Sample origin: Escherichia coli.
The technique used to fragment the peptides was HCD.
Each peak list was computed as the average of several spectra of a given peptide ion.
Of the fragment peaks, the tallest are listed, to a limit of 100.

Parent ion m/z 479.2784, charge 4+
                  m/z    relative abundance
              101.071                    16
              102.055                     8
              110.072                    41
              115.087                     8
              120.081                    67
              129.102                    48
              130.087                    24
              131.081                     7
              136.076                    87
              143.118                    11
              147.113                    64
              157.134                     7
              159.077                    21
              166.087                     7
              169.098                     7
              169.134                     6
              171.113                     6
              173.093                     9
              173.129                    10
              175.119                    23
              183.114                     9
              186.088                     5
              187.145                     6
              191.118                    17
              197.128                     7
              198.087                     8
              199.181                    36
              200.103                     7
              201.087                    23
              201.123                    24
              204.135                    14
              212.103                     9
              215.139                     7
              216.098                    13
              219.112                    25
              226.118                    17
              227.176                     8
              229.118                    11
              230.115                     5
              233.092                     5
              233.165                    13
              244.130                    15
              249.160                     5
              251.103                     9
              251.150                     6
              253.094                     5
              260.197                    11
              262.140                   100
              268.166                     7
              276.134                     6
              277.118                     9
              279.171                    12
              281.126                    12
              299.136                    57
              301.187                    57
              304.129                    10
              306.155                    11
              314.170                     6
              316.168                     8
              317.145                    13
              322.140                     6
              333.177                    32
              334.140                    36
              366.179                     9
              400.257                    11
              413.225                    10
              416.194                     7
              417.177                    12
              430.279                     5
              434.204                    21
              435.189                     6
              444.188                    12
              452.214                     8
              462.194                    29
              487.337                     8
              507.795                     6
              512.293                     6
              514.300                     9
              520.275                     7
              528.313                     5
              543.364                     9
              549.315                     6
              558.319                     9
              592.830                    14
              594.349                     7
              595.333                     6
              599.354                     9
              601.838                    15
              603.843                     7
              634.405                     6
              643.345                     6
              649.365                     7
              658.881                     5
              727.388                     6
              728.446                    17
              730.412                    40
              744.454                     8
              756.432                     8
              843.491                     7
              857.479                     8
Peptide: PAHIALRPSATSLAQVPGK, 0.99
Modifications: none | Protein: D-alanine--D-alanine ligase A (ddlA, P0A6J8) | Residues: 64-82 | Taxon: Escherichia coli
What each peak is: 101.07 (imm. Q), 110.07 (imm. H), 129.10 (y1-H2O), 130.09 (y1-NH3), 147.11 (y1), 169.10 (b2), 204.14 (y2), 301.19 (y3), 306.16 (b3), 400.26 (y4), 507.80 (b10++), 528.31 (y5), 549.32 (b11-H2O++), 558.32 (b11++), 592.83 (b12-H2O++), 599.35 (y6), 601.84 (b12++), 649.37 (b13-H2O++)